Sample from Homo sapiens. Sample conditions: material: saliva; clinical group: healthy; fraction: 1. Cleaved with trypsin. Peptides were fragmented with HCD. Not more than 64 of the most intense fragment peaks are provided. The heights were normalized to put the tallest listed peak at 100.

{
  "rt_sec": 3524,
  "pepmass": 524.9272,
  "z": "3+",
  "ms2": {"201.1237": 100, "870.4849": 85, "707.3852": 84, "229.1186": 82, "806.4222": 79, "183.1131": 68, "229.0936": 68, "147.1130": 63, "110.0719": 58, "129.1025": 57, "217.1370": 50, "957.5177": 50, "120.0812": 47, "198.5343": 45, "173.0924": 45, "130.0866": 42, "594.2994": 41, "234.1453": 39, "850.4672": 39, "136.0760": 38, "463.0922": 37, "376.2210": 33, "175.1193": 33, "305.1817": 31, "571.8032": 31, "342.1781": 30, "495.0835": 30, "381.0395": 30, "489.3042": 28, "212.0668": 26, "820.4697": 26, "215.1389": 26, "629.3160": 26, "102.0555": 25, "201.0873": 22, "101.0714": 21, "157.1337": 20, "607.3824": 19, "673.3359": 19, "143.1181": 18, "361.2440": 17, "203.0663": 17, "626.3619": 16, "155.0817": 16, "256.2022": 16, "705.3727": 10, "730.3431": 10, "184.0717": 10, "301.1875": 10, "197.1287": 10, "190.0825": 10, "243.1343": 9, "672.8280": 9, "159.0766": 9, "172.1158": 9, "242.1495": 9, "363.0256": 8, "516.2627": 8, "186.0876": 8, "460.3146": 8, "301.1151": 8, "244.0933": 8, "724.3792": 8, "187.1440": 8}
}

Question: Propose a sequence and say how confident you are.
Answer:
1) LDSN(deam)GQSPFHLAASK - very high, 99%

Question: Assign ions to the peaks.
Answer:
y1 147.1130
y2 234.1453
y3 305.1817
y4 376.2210
y5 489.3042
y6 626.3619
y8 870.4849
y9 957.5177
y11++ 571.8032
y12++ 629.3160
y13++ 672.8280
y14++ 730.3431
b2 229.1186
y1-H2O 129.1025
y1-NH3 130.0866
a2 201.1237
int. N(deam)GQ 301.1151
immonium Q 101.0714
immonium H 110.0719
immonium F 120.0812

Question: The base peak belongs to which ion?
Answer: Ion: a2. m/z: 201.1237. Corresponds to the first 2 residues (LD), charge 1+, minus CO.

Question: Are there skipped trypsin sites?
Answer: It has none.